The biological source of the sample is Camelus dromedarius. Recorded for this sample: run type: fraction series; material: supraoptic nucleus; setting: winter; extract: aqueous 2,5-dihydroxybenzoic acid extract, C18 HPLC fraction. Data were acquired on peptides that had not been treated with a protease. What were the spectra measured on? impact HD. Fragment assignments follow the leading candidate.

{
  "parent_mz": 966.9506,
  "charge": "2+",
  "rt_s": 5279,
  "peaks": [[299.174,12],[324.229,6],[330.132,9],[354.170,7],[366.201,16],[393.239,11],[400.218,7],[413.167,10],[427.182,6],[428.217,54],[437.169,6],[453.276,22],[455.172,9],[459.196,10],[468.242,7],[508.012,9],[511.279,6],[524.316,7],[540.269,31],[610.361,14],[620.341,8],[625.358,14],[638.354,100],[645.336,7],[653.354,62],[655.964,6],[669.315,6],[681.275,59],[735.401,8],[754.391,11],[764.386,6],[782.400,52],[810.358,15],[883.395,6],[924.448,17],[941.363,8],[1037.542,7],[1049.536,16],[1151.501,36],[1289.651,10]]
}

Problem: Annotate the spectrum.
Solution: [(681.28, "y(6)"), (941.36, "y(8)"), (1151.50, "y(10)"), (330.13, "b(3)"), (427.18, "b(4)"), (540.27, "b(5)"), (653.35, "b(6)"), (782.40, "b(7)"), (437.17, "y(4)-H2O"), (764.39, "b(7)-H2O"), (625.36, "a(6)"), (324.23, "int PLI"), (413.17, "int EPEG"), (453.28, "int EPLI")]

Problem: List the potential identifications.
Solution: AEEPLIEPLMEPEGESY - 99%

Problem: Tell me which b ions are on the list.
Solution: b3, b4, b5, b6 and b7.

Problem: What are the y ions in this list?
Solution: y6, y8 and y10.

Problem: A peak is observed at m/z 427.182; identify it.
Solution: The signal at m/z 427.182 is annotated b(4): the first 4 residues (AEEP), charge 1+.